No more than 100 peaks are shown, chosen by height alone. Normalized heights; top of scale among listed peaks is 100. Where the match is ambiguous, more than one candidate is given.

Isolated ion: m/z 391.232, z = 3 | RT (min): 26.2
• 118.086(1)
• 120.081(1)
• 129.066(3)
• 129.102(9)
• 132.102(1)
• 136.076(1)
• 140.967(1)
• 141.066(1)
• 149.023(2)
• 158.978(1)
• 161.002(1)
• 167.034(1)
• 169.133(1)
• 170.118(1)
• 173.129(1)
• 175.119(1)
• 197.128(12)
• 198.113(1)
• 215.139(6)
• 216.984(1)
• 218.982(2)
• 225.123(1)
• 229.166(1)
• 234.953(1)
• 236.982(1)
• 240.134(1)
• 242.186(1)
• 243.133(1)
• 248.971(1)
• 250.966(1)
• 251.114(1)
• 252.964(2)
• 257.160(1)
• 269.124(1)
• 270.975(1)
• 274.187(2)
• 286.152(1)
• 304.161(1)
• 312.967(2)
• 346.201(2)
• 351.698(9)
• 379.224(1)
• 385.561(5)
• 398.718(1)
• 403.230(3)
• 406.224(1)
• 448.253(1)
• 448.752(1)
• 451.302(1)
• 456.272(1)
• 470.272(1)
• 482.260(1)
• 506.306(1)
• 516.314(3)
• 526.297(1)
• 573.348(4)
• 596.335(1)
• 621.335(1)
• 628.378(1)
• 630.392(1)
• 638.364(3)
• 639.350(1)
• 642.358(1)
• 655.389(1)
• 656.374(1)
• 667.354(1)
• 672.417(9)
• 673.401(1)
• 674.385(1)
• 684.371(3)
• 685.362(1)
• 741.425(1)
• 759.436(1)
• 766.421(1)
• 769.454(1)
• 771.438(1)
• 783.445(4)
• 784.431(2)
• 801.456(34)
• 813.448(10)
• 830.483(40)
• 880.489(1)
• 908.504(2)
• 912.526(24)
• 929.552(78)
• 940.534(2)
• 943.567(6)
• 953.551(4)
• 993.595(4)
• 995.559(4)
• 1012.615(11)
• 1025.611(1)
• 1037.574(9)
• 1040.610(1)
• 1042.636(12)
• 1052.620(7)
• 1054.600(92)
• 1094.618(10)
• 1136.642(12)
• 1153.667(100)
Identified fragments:
y1 118.086
y2 274.187
y3 403.230
y4 516.314
y5 672.417
y6 801.456
y7 929.552
y8 1042.636
b2 243.133
b5 656.374
b6 769.454
b8 1054.600
y2-NH3 257.160
y5-NH3 655.389
y6-H2O 783.445
y6-NH3 784.431
y7-NH3 912.526
y7-H2O²⁺ 456.272
y8-NH3 1025.611
b2-H2O 225.123
b4-H2O 482.260
b5-H2O 638.364
b5-NH3 639.350
b7-H2O 880.489
b8-NH3 1037.574
a2 215.139
a5 628.378
IK internal 242.186
ER internal 286.152
Interpretation: EIKERIERV
Confidence: very strong, 99%
Molecular formula: C50H90N16O16; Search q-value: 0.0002; Observed mass: 1170.674 Da

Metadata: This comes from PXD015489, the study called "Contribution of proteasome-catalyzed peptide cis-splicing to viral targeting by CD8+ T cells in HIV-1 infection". Sample from Homo sapiens. The sample: strain: C8166; material: T cell line cells; treatment: uninfected; extract: HLA class I-bound peptides (W6/32 immunoprecipitation). No digest: the peptides were measured without adding a protease. Mass spectrometer used: Orbitrap Fusion Lumos.